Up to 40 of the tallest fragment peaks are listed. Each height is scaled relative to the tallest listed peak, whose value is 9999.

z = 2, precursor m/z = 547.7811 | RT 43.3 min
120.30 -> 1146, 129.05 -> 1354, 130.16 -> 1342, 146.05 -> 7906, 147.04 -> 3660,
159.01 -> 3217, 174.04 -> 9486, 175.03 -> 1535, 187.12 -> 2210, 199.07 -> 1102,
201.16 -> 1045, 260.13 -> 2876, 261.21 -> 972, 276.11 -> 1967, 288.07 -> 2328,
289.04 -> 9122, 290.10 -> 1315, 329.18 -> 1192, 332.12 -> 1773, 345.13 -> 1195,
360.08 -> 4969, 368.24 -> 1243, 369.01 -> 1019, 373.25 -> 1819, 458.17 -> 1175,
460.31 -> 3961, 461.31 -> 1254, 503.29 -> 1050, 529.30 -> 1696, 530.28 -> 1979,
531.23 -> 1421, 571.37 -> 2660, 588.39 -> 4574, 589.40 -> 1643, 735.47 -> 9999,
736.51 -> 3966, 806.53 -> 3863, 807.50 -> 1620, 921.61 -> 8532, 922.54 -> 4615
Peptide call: (ac)-MDAFQSILK
Estimated confidence: 0.99
Modified residues: acetylation on the N-terminus; Elemental formula: C49H79N11O15S; Theoretical neutral mass: 1093.5478 Da; Precursor error: -0.1 ppm; Share of listed intensity explained: 73%; Bond coverage: 7 of 8; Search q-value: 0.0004; Source protein: Calcium homeostasis modulator protein 5 (Calhm5, Q8R100); Measured neutral mass: 1093.548 Da; Order not fixed by the main ion series: L8-K9
Marked peaks:
- 129.05: y1-H2O
- 146.05: a1
- 174.04: b1
- 260.13: y2
- 289.04: b2
- 332.12: a3
- 360.08: b3
- 368.24: y6++
- 373.25: y3
- 460.31: y4
- 461.31: y4 iso1
- 571.37: y5-NH3
- 588.39: y5
- 589.40: y5 iso1
- 735.47: y6
- 736.51: y6 iso1
- 806.53: y7
- 807.50: y7 iso1
- 921.61: y8
- 922.54: y8 iso1

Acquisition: This sample is of Mus musculus origin. Myelin isolated by sucrose gradient ultracentrifugation; SDS/DTT lysis, iodoacetamide alkylation, acetone precipitation, LysC/trypsin digestion, HLB desalting; nanoAcquity C18 nanoLC with Orbitrap Fusion Lumos, label-free DDA, MaxQuant iBAQ. Experimental condition: strain: C57BL/6J; material: sciatic nerve myelin fraction (pooled nerves); extract: myelin isolated by sucrose gradient ultracentrifugation. Digest: trypsin. Fragmentation was carried out by HCD, with Orbitrap Fusion Lumos as the instrument. Expect fragment mass errors of up to 0.5 m/z.